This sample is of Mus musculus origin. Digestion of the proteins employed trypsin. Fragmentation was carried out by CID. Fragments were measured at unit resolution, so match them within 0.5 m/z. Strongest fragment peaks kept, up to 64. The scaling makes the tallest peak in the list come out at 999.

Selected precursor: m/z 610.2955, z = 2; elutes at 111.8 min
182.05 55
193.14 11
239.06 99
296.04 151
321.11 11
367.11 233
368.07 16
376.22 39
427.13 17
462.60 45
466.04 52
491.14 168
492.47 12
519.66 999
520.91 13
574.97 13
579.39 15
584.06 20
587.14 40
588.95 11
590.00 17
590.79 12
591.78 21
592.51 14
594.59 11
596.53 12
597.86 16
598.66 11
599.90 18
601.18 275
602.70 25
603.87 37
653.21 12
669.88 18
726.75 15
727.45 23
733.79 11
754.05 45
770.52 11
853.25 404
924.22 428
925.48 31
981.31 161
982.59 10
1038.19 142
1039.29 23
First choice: [+229.1629]-DFDFVAGGY 99%
PTMs: a TMT 6/10/11-plex tag on the N-terminus; Theoretical neutral mass: 1218.5760 Da; Precursor mass error: +0.4 ppm; From protein: Serine/threonine-protein kinase N1 (Pkn1, P70268); Location: 938-946; Taxon: Mus musculus; Observed mass: 1218.576 Da
Peak labels:
y1: 182.05
y2: 239.06
y3: 296.04
y4: 367.11
y4 isotope: 368.07
y5: 466.04
parent-H2O++: 601.18
b4: 754.05
b5: 853.25
b6: 924.22
b7: 981.31
b8: 1038.19
b8 isotope: 1039.29